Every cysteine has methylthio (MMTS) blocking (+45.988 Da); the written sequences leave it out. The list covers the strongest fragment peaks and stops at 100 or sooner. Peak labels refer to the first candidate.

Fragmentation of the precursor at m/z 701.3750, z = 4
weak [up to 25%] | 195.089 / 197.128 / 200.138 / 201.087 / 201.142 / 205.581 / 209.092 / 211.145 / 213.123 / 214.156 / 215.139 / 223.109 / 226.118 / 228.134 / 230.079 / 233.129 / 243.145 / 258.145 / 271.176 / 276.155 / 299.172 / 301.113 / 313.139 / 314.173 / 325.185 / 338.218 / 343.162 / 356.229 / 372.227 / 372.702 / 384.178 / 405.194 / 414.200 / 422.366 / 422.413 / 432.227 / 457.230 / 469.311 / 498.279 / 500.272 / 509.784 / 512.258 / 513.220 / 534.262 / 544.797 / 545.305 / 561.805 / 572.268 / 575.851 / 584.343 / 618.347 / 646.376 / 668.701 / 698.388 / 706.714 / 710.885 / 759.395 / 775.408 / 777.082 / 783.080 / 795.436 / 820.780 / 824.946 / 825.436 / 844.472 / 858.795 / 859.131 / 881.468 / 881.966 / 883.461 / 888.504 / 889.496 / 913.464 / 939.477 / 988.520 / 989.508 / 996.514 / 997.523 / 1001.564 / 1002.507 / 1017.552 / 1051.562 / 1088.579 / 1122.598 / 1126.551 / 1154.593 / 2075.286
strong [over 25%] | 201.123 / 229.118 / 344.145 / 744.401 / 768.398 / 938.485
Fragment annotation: y6 534.26 | y8 744.40 | y8^2 372.70 | y9 881.47 | y10 938.49 | y11 1051.56 | y12 1122.60 | y12^2 561.81 | y13^2 618.35 | y16^2 710.89 | y17^2 768.40 | y18^2 824.95 | y19^2 881.97 | y21^3 668.70 | y22^3 706.71 | y26^3 858.80 | b2 229.12 | b3 344.15 | b4 457.23 | b10 1154.59 | y9-H2O^2 432.23 | y17-H2O^2 759.40 | b15-H2O^2 775.41 | a2 201.12 | internal GH 195.09 | internal IN-CO 200.14 | internal PL 211.15 | internal IN 228.13 | internal NK 243.15 | internal GGAI 299.17 | internal N[+0.9840]GGA 301.11 | internal DIN 343.16 | internal INK 356.23 | internal INKL 469.31 | y26^3 isotope 859.13
Possible identities: {"DLDLDINKLNLN[+0.9840]GGAIALGHPLGASGSR": "99%"}
Mods: deamidation on N12
Explained intensity: 60%
Bonds covered: 16 of 27
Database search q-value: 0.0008
Taxon: Diaphorina citri
Neutral mass: 2801.471 Da
Stretches of unproven order: D1-L2, D5-I6, K8-L9, G13-A15, P21-L22, G23-R28

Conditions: Organism(s): Diaphorina citri. Proteins were proteolysed with trypsin. Which instrument? Q Exactive.